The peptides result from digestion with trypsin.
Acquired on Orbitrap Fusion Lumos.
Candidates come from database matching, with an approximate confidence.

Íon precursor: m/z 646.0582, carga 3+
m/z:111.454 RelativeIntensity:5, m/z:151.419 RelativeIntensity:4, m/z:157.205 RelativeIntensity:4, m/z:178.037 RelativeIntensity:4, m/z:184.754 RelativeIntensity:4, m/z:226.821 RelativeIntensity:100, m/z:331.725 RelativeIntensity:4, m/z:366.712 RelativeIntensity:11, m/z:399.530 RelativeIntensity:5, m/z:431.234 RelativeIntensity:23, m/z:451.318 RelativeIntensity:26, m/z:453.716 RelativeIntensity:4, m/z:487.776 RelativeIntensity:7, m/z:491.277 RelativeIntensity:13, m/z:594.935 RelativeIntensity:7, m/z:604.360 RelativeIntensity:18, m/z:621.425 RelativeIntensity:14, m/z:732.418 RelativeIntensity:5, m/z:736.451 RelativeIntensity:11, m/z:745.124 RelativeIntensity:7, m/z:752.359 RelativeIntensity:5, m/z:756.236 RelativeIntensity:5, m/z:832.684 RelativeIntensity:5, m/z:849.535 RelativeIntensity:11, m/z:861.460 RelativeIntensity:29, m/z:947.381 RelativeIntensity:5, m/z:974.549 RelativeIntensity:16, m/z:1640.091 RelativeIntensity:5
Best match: (+304.21)-N(+0.98)ALQELIIDGIK(+304.21) [highly likely]
Modifications: a TMTpro tag on the N-terminus, deamidation on N1 and a TMTpro tag on K12
Formula: C75[13C]14H152N16[15N]4O26
Precursor mass error: -0.5 ppm
Intensity explained: 40%
Backbone bonds with an ion: 9 of 11
Precursor neutral mass: 1935.153 Da
Peak annotations:
ion	m/z
y1	451.318
y3	621.425
y4	736.451
y5	849.535
b2	491.277
b3	604.360
b4	732.418
b5	861.460
b6	974.549